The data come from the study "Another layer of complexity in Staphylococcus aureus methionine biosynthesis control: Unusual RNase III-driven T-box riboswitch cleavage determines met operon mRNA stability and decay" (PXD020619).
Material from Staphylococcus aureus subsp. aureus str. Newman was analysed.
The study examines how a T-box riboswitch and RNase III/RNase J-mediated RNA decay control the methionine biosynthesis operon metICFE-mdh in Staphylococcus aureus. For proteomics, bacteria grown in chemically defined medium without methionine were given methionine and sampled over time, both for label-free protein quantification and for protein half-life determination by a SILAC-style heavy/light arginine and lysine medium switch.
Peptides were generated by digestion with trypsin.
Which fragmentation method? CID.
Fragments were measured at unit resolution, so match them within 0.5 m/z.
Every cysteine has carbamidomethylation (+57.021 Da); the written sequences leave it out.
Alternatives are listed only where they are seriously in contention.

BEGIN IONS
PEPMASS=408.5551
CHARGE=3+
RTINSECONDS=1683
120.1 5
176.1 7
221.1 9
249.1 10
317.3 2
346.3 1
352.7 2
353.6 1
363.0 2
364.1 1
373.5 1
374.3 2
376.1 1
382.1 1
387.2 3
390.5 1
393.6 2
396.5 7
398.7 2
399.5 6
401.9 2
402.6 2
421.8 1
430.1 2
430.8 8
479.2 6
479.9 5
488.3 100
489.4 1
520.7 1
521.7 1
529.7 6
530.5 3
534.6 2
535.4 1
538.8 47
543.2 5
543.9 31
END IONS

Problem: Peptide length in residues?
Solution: The peptide has 10 residues.

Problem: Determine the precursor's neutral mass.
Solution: 1222.643 Da, obtained as 3 × (m/z − 1.00728).

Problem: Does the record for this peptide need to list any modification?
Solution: Yes, the peptide bears a heavy SILAC label on K9 and a heavy SILAC label on R10.

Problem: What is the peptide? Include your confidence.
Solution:
  FTDLNSPQK[+8.0142]R[+10.0083] (confidence 99%)

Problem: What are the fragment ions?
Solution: 488.3 = y(8)^2, 538.8 = y(9)^2, 249.1 = b(2), 221.1 = a(2), 430.8 = y(7)^2

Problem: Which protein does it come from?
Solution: Small ribosomal subunit protein uS12 (rpsL, A6QEJ7), residues 35 to 44.